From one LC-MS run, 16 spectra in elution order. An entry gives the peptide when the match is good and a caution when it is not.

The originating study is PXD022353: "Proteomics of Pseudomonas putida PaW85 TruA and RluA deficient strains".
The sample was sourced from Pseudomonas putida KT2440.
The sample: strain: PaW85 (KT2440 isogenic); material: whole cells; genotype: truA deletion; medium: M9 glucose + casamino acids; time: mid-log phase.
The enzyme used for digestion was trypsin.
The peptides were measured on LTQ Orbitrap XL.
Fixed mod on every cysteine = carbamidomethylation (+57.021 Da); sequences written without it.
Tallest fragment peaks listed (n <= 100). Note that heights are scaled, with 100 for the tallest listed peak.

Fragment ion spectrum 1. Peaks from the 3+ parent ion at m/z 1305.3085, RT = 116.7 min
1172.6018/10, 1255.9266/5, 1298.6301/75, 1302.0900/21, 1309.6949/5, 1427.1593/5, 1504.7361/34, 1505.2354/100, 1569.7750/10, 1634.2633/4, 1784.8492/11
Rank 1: GNTASGSAEKPAASQEAVKDTSASGEAVHLSQEAQQLQK picked at isotope +3
Assignment confidence: 0.55
Precursor neutral mass: 3912.904 Da (M+3 peak)
Peak identities: parent-NH3+++ 1298.6301 | y11 1309.6949 | y29++ 1504.7361 | y29++ M+1 1505.2354 | b34++ 1634.2633 | b19 1784.8492

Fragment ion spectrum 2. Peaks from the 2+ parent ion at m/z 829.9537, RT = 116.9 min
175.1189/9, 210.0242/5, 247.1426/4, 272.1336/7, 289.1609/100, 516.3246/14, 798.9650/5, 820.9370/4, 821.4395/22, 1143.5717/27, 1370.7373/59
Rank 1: VFLRPGTGNISIN[Deamidated]NR
Assignment confidence: 0.80
Precursor neutral mass: 1657.893 Da
Peak identities: y1 175.1189 | b2 247.1426 | y2-NH3 272.1336 | y2 289.1609 | b4 516.3246 | parent-H2O++ 820.9370 | parent-NH3++ 821.4395 | y11 1143.5717 | b13 1370.7373

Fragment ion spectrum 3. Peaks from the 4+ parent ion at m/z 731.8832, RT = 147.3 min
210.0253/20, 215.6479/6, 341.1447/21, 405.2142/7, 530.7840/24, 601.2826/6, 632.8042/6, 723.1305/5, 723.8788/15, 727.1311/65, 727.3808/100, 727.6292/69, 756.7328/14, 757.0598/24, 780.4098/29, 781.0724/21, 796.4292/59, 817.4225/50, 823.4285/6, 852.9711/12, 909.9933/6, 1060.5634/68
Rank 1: QQTVQAAGPSHNIGAGFLGTGTTLADVRR picked at isotope +1
Assignment confidence: 0.85
Modifications: none | Molecular formula: C124H203N41O41 | Taxon: Pseudomonas putida | Precursor neutral mass: 2923.504 Da (M+1 peak) | Order taken from the database: Q1-Q5, A7-H11, G14-D26, V27-R29
Peak identities: y3++ 215.6479 | b3-NH3 341.1447 | b12-H2O++ 601.2826 | parent-H2O++++ 727.1311 | parent-H2O++++ M+1 727.3808 | parent-H2O++++ M+2 727.6292 | y23+++ 756.7328 | y24+++ 780.4098 | y16++ 796.4292 | y17++ 852.9711 | y18++ 909.9933

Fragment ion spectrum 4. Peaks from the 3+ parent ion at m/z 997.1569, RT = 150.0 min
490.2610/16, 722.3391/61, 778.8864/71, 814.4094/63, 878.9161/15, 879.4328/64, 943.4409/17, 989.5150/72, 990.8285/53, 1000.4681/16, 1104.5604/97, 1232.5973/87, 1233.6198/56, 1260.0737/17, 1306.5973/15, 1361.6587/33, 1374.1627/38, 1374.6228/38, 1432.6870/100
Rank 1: KLTQSYQDVQDHLAEGAN[Deamidated]SLALDDVTR picked at isotope +1
Assignment confidence: 0.90
Modifications: deamidation on N18 | Molecular formula: C126H202N36O48 | Taxon: Pseudomonas putida | Precursor neutral mass: 2988.449 Da (M+1 peak) | Order taken from the database: K1-L2, T3-H12, G16-A17, S19-D23, D24-R27
Peak identities: y4 490.2610 | b12++ 722.3391 | b13++ 778.8864 | b14++ 814.4094 | b15++ 878.9161 | y9 989.5150 | parent-H2O+++ 990.8285 | b18++ 1000.4681 | y10 1104.5604 | y12 1232.5973 | y13 1361.6587 | y25++ 1374.1627 | y14 1432.6870

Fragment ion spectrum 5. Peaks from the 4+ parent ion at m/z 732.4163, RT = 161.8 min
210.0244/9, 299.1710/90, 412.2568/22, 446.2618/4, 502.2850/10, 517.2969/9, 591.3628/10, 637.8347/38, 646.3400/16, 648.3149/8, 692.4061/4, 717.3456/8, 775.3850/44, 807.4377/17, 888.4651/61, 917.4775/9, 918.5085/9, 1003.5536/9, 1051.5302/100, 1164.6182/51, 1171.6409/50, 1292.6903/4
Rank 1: ATGVGLHSGEKVYLTLKPAPVDTGIVFR picked at isotope +1
Assignment confidence: 0.60
Precursor neutral mass: 2925.636 Da (M+1 peak)
Peak identities: y9++ 502.2850 | y5 591.3628 | y6 692.4061 | y7 807.4377 | y26+++ 918.5085 | y9 1003.5536 | y11 1171.6409

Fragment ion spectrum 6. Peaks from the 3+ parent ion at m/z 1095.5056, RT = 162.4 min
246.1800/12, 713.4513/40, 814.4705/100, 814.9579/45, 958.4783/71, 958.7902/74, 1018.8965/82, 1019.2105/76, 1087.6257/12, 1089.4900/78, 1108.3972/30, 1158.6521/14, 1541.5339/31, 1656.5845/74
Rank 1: SCREGVCGSDGMNMN[Deamidated]GKNGLACITPLSAVVK picked at isotope +1
Assignment confidence: 0.30
Runners-up: SCREGVCGSDGMNMNGKN[Deamidated]GLACITPLSAVVK picked at isotope +1 (0.25)
Precursor neutral mass: 3283.495 Da (M+1 peak)
Peak identities (first sequence): y2 246.1800 | y7 713.4513 | y16++ 814.4705 | y10 1087.6257 | parent-NH3+++ 1089.4900 | b10 1108.3972 | y11 1158.6521 | b14 1541.5339 | b15 1656.5845

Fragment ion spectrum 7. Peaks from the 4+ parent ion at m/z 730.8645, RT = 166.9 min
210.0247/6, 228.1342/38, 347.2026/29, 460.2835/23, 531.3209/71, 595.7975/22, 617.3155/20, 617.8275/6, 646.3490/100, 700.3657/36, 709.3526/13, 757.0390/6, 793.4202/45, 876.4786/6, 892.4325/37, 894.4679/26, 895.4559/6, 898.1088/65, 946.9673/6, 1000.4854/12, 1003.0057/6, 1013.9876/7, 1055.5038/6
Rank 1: NITDIDDKIINRANEN[Deamidated]GETFDALTAR
Assignment confidence: 0.40
Runners-up: NITDIDDKIINRANENGETFDALTAR picked at isotope +1 (0.25); NITDIDDKIINRAN[Deamidated]ENGETFDALTAR (0.10); NITDIDDKIIN[Deamidated]RANENGETFDALTAR (0.05)
Taxon: Pseudomonas putida | Precursor neutral mass: 2919.429 Da
Peak identities (first sequence): b2 228.1342 | y3 347.2026 | y4 460.2835 | y5 531.3209 | y6 646.3490 | y7 793.4202 | b24+++ 892.4325 | y8 894.4679 | y17++ 946.9673 | b18++ 1013.9876 | b19-H2O++ 1055.5038

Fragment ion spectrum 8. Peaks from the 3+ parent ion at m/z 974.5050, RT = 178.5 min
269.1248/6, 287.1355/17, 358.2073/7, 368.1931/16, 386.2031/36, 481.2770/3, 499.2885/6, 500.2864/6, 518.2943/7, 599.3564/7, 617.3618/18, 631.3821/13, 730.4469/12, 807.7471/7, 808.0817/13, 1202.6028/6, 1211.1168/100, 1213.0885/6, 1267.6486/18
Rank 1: GGTAVIPGLATKWDVSEDGKTYTFHLR picked at isotope +2
Assignment confidence: 0.30
Runners-up: GGTAVIPGLATKWEVSDDGKTYTFHLR picked at isotope +2 (0.30)
More than one peptide fits the precursor and some of the fragments.
Precursor neutral mass: 2920.493 Da (M+2 peak)
Peak identities (first sequence): b4-H2O 269.1248 | b4 287.1355 | a5 358.2073 | b5-H2O 368.1931 | b5 386.2031 | b6-H2O 481.2770 | b6 499.2885 | y21-NH3++ 1202.6028 | y21++ 1211.1168 | y22++ 1267.6486

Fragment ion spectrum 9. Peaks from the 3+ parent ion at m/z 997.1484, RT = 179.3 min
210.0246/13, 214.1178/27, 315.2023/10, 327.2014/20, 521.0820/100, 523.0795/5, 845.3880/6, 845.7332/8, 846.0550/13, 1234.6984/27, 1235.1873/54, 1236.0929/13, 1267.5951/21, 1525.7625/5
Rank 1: NVLQPM[Oxidation]GWDAFGMPAENAAMKNNVAPAK picked at isotope +1
Assignment confidence: 0.25
Runners-up: NVLQPMGWDAFGM[Oxidation]PAENAAMKNNVAPAK picked at isotope +1 (0.25); NVLQPMGWDAFGMPAENAAM[Oxidation]KNNVAPAK picked at isotope +1 (0.05)
The fragments leave the site open.
Precursor neutral mass: 2988.423 Da (M+1 peak)
Peak identities (first sequence): b2 214.1178 | y3 315.2023 | b3 327.2014 | y24++ 1267.5951 | y15 1525.7625

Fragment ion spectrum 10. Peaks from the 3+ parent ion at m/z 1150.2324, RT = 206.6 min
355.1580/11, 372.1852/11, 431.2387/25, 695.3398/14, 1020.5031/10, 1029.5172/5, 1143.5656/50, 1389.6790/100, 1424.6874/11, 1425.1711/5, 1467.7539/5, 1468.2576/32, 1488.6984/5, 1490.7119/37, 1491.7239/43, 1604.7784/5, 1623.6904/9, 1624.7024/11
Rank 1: QSGVVKWFNDEKGYGFITPQSGDDLFVHFK picked at isotope +3
Assignment confidence: 0.35
Runners-up: QSGVVKWFN[Deamidated]DEKGYGFITPQSGDDLFVHFK picked at isotope +2 (0.20)
The 1 Da shift has two readings: isotope or deamidation.
Precursor neutral mass: 3447.675 Da (M+3 peak)
Peak identities (first sequence): b4-NH3 355.1580 | b4 372.1852 | y3 431.2387 | y12++ 695.3398 | y8 1020.5031 | b9-NH3 1029.5172 | parent-NH3+++ 1143.5656 | y12 1389.6790 | y13 1490.7119 | y13 M+1 1491.7239

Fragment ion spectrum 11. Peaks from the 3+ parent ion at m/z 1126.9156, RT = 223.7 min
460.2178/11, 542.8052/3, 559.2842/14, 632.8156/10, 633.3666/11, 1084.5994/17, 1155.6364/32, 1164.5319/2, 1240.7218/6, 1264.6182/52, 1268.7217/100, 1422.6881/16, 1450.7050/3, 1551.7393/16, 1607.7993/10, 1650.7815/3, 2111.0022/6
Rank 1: AATETLRELVAIPTFNVEGTPQYENPEFLK picked at isotope +1
Assignment confidence: 0.85
Modifications: none | Molecular formula: C153H237N37O49 | Taxon: Pseudomonas putida | Precursor neutral mass: 3377.725 Da (M+1 peak) | Order taken from the database: A1-V10, P13-N16, G19-T20, P21-N25, P26-K30
Peak identities: internal PTFN 460.2178 | b10++ 542.8052 | internal PTFNV 559.2842 | y10++ 632.8156 | y5 633.3666 | b10 1084.5994 | b11 1155.6364 | a12 1240.7218 | y10 1264.6182 | b12 1268.7217 | y12 1422.6881 | y13 1551.7393 | b29-NH3++ 1607.7993 | y14 1650.7815

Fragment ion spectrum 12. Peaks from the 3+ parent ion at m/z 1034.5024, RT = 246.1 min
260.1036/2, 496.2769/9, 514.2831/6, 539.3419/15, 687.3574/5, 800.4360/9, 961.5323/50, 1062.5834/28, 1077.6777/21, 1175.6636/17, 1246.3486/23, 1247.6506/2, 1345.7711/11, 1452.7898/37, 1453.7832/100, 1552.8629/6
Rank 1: QMEAM[Oxidation]GCDSVAIKDMAGLLTPFATGELVK picked at isotope +2
Assignment confidence: 0.25
Runners-up: QMEAMGCDSVAIKDM[Oxidation]AGLLTPFATGELVK picked at isotope +2 (0.15); QM[Oxidation]EAMGCDSVAIKDMAGLLTPFATGELVK picked at isotope +2 (0.15)
The fragments leave the site open.
Precursor neutral mass: 3100.485 Da (M+2 peak)
Peak identities (first sequence): b2 260.1036 | y9 961.5323 | y10 1062.5834 | y11 1175.6636 | y13 1345.7711

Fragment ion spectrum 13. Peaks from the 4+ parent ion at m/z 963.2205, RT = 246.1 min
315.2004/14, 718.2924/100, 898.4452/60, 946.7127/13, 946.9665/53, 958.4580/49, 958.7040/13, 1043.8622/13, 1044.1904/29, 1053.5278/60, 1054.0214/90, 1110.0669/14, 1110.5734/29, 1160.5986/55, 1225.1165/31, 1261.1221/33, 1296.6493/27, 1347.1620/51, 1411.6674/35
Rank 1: M[Oxidation]MRPGEPPTKDAAETLFNNLFFSAERYDLSAVGR picked at isotope +3
Assignment confidence: 0.30
Runners-up: MM[Oxidation]RPGEPPTKDAAETLFNNLFFSAERYDLSAVGR picked at isotope +3 (0.25)
The fragments leave the site open.
Precursor neutral mass: 3848.853 Da (M+3 peak)
Peak identities (first sequence): y28+++ 1043.8622 | y28+++ M+1 1044.1904 | y18++ 1053.5278 | y18++ M+1 1054.0214 | y19++ 1110.0669 | y19++ M+1 1110.5734 | y20++ 1160.5986 | y21++ 1225.1165

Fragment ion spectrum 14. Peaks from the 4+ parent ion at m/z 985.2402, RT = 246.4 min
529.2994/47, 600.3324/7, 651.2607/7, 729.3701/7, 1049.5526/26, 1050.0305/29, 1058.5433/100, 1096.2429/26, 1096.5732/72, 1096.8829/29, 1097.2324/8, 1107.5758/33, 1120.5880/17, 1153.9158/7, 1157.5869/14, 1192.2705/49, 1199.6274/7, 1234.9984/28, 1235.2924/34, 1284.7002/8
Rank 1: AYEDTALPIGHNQTISQPFMVAHMSELLLEAGPLDK picked at isotope +1
Assignment confidence: 0.25
Runners-up: AYEDTALPIGHNQTISQ[Deamidated]PFMVAHMSELLLEAGPLDK (0.15); AYEDTALPIGHN[Deamidated]QTISQPFMVAHMSELLLEAGPLDK (0.10)
Precursor neutral mass: 3936.932 Da (M+1 peak)
Peak identities (first sequence): y5 529.2994 | y6 600.3324 | b6 651.2607 | y7 729.3701 | y19++ 1049.5526 | y29+++ 1058.5433 | y30+++ 1096.2429 | y30+++ M+1 1096.5732 | y12 1284.7002

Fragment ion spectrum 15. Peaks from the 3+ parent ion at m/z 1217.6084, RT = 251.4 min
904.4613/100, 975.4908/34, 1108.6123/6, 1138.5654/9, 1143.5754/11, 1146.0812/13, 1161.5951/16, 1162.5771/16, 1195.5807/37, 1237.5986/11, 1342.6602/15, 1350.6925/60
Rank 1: HAAPFLALNCAALPESLAESELFGYAPGAFTGAQR picked at isotope +3
Assignment confidence: 0.60
Precursor neutral mass: 3649.803 Da (M+3 peak)
Peak identities: y9 904.4613 | y10 975.4908 | y11 1138.5654 | y12 1195.5807 | b12 1237.5986 | y13 1342.6602 | b13 1350.6925

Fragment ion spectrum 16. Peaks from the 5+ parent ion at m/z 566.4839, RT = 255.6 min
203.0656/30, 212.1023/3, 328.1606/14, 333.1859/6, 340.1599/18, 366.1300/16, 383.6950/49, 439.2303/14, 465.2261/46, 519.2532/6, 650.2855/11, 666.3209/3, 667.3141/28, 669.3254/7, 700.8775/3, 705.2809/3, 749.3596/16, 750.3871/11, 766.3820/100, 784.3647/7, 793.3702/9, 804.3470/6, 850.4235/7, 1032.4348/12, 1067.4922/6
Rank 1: MDNRPVAMVILDAFGKYTHFADASR picked at isotope +3
Assignment confidence: 0.90
Modifications: none | Molecular formula: C125H193N35O36S2 | Taxon: Pseudomonas putida | Precursor neutral mass: 2827.383 Da (M+3 peak) | Order taken from the database: M1-A7, M8-L11, D12-K16, Y17-H19, A21-D22, A23-R25
Peak identities: y3 333.1859 | y5 519.2532 | y6 666.3209 | b7 784.3647 | y14++ 793.3702 | y9 1067.4922